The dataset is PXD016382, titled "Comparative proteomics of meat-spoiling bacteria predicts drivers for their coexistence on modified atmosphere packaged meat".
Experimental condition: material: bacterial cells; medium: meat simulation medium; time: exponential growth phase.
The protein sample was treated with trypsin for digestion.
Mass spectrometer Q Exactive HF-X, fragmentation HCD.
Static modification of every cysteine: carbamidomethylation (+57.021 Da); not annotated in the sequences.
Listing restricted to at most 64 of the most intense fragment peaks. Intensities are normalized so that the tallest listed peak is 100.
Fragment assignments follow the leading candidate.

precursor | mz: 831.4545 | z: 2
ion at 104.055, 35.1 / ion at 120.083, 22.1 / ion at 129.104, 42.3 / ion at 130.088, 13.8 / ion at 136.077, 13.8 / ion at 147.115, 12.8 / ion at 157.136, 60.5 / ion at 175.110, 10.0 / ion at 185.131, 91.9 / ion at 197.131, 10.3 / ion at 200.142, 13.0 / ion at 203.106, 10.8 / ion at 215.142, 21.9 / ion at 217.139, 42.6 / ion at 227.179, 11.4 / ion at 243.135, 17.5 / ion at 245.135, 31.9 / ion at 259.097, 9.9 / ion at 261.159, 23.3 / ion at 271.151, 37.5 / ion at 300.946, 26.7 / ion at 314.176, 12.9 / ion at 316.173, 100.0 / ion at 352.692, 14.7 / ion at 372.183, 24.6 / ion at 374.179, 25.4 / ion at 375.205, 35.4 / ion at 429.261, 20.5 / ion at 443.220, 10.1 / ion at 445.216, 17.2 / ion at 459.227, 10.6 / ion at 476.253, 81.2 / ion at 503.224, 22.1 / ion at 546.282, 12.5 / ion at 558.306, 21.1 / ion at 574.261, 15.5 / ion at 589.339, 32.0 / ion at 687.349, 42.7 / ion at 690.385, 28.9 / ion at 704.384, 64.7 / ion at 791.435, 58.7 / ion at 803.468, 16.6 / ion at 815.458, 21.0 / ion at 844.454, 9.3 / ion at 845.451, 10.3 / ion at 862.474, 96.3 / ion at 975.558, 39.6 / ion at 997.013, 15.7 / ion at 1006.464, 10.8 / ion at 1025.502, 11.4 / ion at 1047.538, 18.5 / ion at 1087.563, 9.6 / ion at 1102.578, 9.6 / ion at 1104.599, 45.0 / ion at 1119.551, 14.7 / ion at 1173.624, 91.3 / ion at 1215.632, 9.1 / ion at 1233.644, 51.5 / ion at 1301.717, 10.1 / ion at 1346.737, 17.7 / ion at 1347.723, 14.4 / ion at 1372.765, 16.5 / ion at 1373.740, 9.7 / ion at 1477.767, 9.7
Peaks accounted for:
y1 +K 147.115
y2 +N 261.159
y3 +N 375.205
y4 +T 476.253
y5 +I 589.339
y6 +T 690.385
y7 +T 791.435
y8 +A 862.474
y9 +I 975.558
y10 +E 1104.599
y11 +E 1233.644
y12 +L 1346.737
y13 +M 1477.767
b2 +AI 185.131
b3 +M 316.173
b4 +L 429.261
b5 +E 558.306
b6 +E 687.349
y1-18 129.104
y1-17 130.088
y4-17 459.227
y8-18 844.454
y8-17 845.451
y11-18 1215.632
a2 157.136
int(TT-28) 175.110
int(TI-18) 197.131
int(TT) 203.106
int(TI) 215.142
int(IM-28) 217.139
int(LE) 243.135
int(IM) 245.135
int(EE) 259.097
int(EIA) 314.176
int(LEE) 372.183
int(MLE) 374.179
int(EEIA) 443.220
int(MLEE) 503.224
immonium M 104.055
Candidate peptides:
- AIMLEEIATTITNNK	0.99
Mods: none
Elemental formula: C71H124N18O25S
Calculated monoisotopic mass: 1660.8706 Da
Precursor mass error: +14.4 ppm
Matched intensity: 71%
Bond coverage: 13 of 14
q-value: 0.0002
Neutral mass: 1660.894 Da